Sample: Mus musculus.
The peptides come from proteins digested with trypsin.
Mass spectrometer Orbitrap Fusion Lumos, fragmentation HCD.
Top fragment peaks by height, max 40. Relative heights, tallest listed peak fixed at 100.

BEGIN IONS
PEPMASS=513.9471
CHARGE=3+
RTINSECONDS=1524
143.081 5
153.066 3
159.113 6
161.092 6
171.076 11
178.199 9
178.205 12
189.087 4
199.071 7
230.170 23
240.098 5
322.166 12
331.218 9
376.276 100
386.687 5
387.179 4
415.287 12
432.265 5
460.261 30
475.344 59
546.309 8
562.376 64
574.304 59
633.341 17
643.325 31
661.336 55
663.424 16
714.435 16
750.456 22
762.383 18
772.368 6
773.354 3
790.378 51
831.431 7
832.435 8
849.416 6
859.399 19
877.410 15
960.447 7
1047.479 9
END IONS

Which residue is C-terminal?
Lysine, K.

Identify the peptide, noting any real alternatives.
(tmt)-TENSESTSVK(tmt) [0.99]

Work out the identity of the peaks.
161.092 internal ST-CO, 171.076 internal ST-H2O, 189.087 internal ST, 230.170 whole tag, 331.218 b1, 376.276 y1, 432.265 a2, 460.261 b2, 475.344 y2, 546.309 a3, 562.376 y3, 574.304 b3, 633.341 a4, 643.325 b4-H2O, 661.336 b4, 663.424 y4, 750.456 y5, 762.383 a5, 772.368 b5-H2O, 773.354 b5-NH3, 790.378 b5, 849.416 a6, 859.399 b6-H2O, 877.410 b6, 960.447 b7-H2O, 1047.479 b8-H2O

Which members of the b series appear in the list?
b1, b2, b3, b4, b5 and b6.